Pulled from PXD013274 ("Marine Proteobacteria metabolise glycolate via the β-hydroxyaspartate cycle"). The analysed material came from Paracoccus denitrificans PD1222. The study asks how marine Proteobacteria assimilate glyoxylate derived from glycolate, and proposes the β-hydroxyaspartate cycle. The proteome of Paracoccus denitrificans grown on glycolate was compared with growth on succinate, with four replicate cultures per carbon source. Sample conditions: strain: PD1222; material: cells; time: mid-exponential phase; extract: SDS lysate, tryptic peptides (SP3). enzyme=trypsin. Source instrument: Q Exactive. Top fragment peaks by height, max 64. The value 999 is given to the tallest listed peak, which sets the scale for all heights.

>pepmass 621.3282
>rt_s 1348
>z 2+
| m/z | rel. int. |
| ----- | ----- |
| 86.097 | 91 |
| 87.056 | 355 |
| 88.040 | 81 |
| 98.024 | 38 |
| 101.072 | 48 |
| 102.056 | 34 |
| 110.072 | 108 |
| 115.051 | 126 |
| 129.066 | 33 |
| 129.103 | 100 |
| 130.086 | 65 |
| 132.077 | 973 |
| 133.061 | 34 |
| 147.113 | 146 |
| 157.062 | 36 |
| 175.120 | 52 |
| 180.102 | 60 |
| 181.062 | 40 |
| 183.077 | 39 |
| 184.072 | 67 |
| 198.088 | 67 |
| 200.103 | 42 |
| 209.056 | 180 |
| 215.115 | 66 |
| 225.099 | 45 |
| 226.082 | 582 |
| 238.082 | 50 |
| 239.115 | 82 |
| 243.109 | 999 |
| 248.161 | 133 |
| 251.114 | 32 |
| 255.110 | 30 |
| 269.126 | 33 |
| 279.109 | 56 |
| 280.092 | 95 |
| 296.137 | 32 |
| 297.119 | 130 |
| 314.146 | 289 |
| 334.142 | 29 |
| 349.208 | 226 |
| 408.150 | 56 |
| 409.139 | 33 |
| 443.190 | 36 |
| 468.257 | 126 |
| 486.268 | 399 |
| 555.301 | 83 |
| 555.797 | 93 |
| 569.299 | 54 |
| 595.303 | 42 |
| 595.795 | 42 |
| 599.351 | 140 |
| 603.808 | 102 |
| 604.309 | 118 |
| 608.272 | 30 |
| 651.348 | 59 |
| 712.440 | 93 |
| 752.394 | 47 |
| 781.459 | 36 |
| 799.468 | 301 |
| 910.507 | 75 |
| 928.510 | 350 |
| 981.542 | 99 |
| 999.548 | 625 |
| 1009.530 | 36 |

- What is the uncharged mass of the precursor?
  The calculation (m/z − 1.00728) × 2 returns 1240.642 Da.

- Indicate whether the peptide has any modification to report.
  No modifications to list.

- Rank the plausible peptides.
  NQAESLIHTTK
Est. probability: 0.99

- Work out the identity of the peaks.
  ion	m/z
b2	243.109
y9	999.548
b2-NH3	226.082
y4	486.268
a1	87.056
y8	928.510
y7	799.468
b3	314.146
y3	349.208
y1	147.113
y5	599.351
y2	248.161
b3-NH3	297.119
y4-H2O	468.257
H immonium	110.072
y1-H2O	129.103
y9-H2O	981.542
y6	712.440
y10-NH3++	555.797
L/I immonium	86.097
y10-H2O++	555.301
internal HT	239.115
y8-H2O	910.507
a2	215.115
y1-NH3	130.086
Q immonium	101.072
b2-H2O	225.099
internal QA	200.103
y7-H2O	781.459
b4	443.190
E immonium	102.056
b3-H2O	296.137